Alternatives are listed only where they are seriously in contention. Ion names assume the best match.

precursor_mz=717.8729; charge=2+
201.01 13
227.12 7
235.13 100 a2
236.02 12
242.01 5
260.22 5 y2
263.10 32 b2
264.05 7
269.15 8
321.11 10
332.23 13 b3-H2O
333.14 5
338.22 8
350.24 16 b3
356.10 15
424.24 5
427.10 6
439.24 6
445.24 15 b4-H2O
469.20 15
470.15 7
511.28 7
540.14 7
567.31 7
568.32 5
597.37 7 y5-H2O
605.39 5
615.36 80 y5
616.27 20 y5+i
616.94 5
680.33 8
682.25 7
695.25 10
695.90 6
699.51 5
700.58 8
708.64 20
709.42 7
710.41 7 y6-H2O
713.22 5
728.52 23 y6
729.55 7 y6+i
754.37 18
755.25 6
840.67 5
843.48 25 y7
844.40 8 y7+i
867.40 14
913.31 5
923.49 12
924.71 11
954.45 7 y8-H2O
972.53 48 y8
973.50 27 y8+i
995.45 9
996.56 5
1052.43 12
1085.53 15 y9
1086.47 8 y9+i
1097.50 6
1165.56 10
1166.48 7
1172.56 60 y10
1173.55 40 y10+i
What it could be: {"YVSIEDIPEEIK": "99%"}
Modifications: none | Elemental formula: C65H103N13O23 | Explained intensity: 61% | Termini: one end was not made by the enzyme

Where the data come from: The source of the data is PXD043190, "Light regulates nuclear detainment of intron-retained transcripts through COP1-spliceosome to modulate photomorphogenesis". The origin of the sample is Arabidopsis thaliana. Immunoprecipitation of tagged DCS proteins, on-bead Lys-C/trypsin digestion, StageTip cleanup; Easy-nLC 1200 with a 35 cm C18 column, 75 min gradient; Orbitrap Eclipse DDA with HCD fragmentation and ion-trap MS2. Sample conditions: genotype: DCS5 overexpression (YFP tag); treatment: immunoprecipitation bait DCS5 (YFP tag). Protease: trypsin. MS2 fragmentation method: HCD. Fragment masses are of low resolution, good to about 0.5 m/z.